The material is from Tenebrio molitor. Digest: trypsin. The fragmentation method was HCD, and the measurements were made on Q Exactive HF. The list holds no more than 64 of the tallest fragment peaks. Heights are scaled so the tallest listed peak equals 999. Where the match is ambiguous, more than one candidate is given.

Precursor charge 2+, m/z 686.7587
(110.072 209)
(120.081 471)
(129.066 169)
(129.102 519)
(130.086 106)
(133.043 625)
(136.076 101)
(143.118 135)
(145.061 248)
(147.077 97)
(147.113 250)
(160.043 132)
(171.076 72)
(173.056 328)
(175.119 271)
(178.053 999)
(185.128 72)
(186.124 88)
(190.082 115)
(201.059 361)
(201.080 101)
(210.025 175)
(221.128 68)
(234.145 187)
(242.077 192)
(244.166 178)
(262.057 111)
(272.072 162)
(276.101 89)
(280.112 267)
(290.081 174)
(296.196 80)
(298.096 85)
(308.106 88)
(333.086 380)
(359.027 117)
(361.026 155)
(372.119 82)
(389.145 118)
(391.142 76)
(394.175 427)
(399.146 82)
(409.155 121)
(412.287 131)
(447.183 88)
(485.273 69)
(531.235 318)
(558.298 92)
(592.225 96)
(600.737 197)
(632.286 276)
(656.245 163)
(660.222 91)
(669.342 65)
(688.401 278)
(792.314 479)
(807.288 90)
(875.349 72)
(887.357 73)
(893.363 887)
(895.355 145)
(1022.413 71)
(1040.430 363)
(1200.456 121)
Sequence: (carb)-EC(cam)FTC(cam)THC(cam)SK (0.90)
Modifications: carbamylation on the N-terminus, carbamidomethylation on C2, carbamidomethylation on C5 and carbamidomethylation on C8
Chemical formula: C53H81N17O20S3
Calculated monoisotopic mass: 1371.5006 Da
Precursor error: +1.6 ppm
Bond coverage: 9 of 9
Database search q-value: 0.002
From protein: LIM zinc-binding domain-containing protein (GEV33_003168, A0A8J6LHY9)
Taxon: Tenebrio molitor
Stretches of unproven order: none
Marked peaks: 110.072 imm H; 120.081 imm F; 129.102 y1-H2O; 130.086 y1-NH3; 133.043 imm C(cam); 145.061 a1; 147.113 y1; 173.056 b1; 234.145 y2; 280.112 internal C(cam)F-CO; 298.096 internal HC(cam); 308.106 internal C(cam)F; 333.086 b2; 391.142 internal C(cam)FT-H2O; 394.175 y3; 399.146 internal C(cam)TH; 409.155 internal C(cam)FT; 447.183 y7++; 531.235 y4; 592.225 y9-NH3++; 600.737 y9++; 632.286 y5; 792.314 y6; 875.349 y7-H2O; 893.363 y7; 1022.413 y8-H2O; 1040.430 y8; 1200.456 y9